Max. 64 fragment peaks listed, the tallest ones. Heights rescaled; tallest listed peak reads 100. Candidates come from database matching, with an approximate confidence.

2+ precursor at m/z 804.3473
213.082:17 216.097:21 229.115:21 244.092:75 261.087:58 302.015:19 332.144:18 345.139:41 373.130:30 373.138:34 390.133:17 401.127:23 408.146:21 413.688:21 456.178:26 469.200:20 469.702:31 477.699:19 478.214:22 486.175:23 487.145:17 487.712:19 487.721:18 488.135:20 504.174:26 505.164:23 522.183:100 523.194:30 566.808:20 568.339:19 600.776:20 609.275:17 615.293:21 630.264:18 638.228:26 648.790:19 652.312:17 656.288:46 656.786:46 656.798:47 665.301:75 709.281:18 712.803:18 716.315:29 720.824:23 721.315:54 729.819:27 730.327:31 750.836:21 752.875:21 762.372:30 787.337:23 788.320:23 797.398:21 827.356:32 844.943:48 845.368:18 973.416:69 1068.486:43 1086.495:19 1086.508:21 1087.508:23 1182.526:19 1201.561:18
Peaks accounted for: 408.146: y3; 522.183: y4; 244.092: b2; 345.139: b3; 716.315: b6; 845.368: b7; 973.416: b8; 1086.508: b9; 600.776: b10^2; 665.301: b11^2; 729.819: b12^2; 261.087: y2-H2O; 390.133: y3-H2O; 504.174: y4-H2O; 505.164: y4-NH3; 456.178: b4-H2O; 827.356: b7-H2O; 478.214: b8-H2O^2; 1068.486: b9-H2O; 1182.526: b10-H2O; 656.288: b11-H2O^2; 656.786: b11-NH3^2; 720.824: b12-H2O^2; 721.315: b12-NH3^2; 216.097: a2; 730.327: b12^2 13C; 1087.508: b9 13C
Suggested sequence: ENTEKNEQINEEM
ID confidence: 99%
PTMs: none; Molecular formula: C63H102N18O29S; Explained intensity: 54%; Backbone bonds with an ion: 9 of 12; Protein match: Secretogranin-2 (Scg2, Q03517); Species: Mus musculus; Observed mass: 1606.680 Da

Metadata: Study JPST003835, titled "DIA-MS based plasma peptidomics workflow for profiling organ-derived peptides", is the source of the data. Species of origin: Mus musculus. Sample details: material: cerebellum; extract: endogenous peptide extract. The peptides went into the measurement without being digested by a protease. Spectra were acquired on timsTOF HT.